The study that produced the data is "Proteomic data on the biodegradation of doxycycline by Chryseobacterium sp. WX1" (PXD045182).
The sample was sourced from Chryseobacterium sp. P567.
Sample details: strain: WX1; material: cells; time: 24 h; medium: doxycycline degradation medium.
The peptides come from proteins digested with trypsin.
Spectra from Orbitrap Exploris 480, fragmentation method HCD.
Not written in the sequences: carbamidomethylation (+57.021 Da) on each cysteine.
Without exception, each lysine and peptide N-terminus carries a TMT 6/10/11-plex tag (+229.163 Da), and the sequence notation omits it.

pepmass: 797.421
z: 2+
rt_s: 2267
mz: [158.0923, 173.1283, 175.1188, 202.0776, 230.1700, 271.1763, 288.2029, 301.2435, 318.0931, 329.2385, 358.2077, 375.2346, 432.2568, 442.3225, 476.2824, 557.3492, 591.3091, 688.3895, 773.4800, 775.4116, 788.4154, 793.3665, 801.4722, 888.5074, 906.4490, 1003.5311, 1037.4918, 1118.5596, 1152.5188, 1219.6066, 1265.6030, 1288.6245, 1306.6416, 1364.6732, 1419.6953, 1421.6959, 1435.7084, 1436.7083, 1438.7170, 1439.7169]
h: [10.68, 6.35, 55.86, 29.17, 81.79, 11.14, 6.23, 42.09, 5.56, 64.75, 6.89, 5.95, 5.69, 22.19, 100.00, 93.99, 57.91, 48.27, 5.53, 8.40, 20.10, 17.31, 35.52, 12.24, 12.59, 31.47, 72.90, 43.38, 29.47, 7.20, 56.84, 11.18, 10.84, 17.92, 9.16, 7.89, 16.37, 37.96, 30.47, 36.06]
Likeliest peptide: VLDMISDDTSLR (confidence 0.99)
Modifications: only the fixed ones
Molecular formula: C64[13C]4H117N16[15N]O24S
Explained intensity: 83%
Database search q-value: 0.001
Peak assignments:
m/z 158.0923: y1-NH3
m/z 175.1188: y1
m/z 230.1700: tag ion
m/z 271.1763: y2-NH3
m/z 288.2029: y2
m/z 301.2435: a1
m/z 318.0931: internal SDD
m/z 329.2385: b1
m/z 358.2077: y3-NH3
m/z 375.2346: y3
m/z 442.3225: b2
m/z 476.2824: y4
m/z 557.3492: b3
m/z 591.3091: y5
m/z 688.3895: b4
m/z 773.4800: a5
m/z 788.4154: prec-H2O++
m/z 793.3665: y7
m/z 801.4722: b5
m/z 888.5074: b6
m/z 906.4490: y8
m/z 1003.5311: b7
m/z 1037.4918: y9
m/z 1118.5596: b8
m/z 1152.5188: y10
m/z 1219.6066: b9
m/z 1265.6030: y11
m/z 1288.6245: b10-H2O
m/z 1306.6416: b10